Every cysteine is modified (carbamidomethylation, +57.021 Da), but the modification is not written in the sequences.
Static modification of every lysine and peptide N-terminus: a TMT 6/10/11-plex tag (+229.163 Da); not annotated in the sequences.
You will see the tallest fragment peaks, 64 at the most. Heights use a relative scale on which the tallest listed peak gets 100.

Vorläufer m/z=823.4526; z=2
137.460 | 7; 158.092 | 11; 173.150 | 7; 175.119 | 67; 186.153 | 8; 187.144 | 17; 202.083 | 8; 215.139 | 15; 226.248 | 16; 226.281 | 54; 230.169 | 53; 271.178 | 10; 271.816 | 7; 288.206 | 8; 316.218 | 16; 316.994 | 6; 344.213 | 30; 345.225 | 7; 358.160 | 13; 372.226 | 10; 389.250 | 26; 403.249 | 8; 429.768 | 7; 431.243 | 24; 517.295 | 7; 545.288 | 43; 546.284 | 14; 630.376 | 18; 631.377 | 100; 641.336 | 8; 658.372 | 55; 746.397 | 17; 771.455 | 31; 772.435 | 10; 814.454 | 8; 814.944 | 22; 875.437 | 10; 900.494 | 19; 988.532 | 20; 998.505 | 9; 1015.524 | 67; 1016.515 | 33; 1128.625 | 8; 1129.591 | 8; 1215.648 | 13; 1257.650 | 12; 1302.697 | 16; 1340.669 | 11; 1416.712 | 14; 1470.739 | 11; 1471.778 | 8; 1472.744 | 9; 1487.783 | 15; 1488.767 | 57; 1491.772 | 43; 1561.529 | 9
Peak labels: y1 +R 175.119; y2 +L 288.206; y3 +T 389.250; y5 +LE 631.377; y6 +D 746.397; y7 +E 875.437; y8 +L 988.532; y10 +NI 1215.648; y11 +S 1302.697; b1 +N 344.213; b2 +S 431.243; b3 +N 545.288; b4 +I 658.372; b5 +L 771.455; b6 +E 900.494; b7 +D 1015.524; b9 +LE 1257.650; b11 +TL 1471.778; y1-17 158.092; y2-17 271.178; y3-17 372.226; b4-17 641.336; b7-17 998.505; a1 316.218; a2 403.249; a3 517.295; a4 630.376; p-18^2 814.454; p-17^2 814.944; int TL-28 187.144; int SN 202.083; int TL 215.139; int LED 358.160; whole tag 230.169
Call: NSNILEDLETLR
Match confidence: 99%
Chemical formula: C67[13C]4H121N18[15N]O25 | Theoretical neutral mass: 1644.8886 Da | Precursor mass error: +1.3 ppm | Matched intensity: 69% | Bonds covered: 10 of 11 | Protein's organism: Homo sapiens | Measured neutral mass: 1644.891 Da | Stretches of unproven order: L8-E9

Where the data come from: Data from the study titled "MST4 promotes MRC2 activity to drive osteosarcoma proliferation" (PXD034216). The sample was taken from Homo sapiens. Digestion protease: trypsin. Instrument: Orbitrap Fusion, HCD.